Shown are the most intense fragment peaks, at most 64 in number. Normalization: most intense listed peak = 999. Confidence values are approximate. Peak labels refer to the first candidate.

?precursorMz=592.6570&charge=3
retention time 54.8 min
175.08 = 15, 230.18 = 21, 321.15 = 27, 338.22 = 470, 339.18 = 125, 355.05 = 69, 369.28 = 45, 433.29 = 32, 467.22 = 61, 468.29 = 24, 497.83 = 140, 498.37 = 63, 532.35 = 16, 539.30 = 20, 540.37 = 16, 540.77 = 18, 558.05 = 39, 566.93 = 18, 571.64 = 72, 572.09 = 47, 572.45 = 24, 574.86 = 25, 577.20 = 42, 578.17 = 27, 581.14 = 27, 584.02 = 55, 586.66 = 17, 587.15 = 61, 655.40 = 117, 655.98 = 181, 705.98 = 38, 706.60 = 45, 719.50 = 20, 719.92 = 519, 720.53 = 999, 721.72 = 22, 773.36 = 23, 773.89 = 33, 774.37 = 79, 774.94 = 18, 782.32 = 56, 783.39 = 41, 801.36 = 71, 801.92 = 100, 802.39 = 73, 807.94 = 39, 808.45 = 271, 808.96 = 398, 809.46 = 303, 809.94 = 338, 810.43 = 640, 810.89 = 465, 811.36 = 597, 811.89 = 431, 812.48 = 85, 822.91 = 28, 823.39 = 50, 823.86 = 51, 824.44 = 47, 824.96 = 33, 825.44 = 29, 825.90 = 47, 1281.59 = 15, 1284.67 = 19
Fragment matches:
m/z 175.08: y(1)
m/z 338.22: y(2)
m/z 467.22: y(3)
m/z 782.32: y(5)
m/z 369.28: b(1) 2+
m/z 433.29: b(2) 2+
m/z 497.83: b(3) 2+
m/z 655.40: b(5) 2+
m/z 719.92: b(6) 2+
m/z 801.92: b(7) 2+
m/z 321.15: y(2)-NH3
m/z 468.29: y(3) M+1
Putative peptide: [TMTpro]-K[TMTpro]QEWEEYR, firm
PTMs: a TMTpro tag on the N-terminus and a TMTpro tag on K1 | Intensity explained: 20% | Source protein: Glutamine synthetase type I (KY5_2234c, A0A291Q6M2) | Residues: 478-485 | Protein's organism: Streptomyces formicae | Observed mass: 1774.949 Da

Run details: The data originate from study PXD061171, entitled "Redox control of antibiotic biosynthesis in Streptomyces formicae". Sample species: Streptomyces formicae. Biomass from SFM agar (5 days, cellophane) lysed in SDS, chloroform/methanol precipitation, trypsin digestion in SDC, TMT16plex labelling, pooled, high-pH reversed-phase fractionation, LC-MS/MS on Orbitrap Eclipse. Sample details: material: whole-cell biomass; medium: SFM agar; time: 5 days growth. The enzyme used for digestion was trypsin. Acquired on Orbitrap Eclipse with CID. The fragment scans are low resolution (about ±0.5 m/z).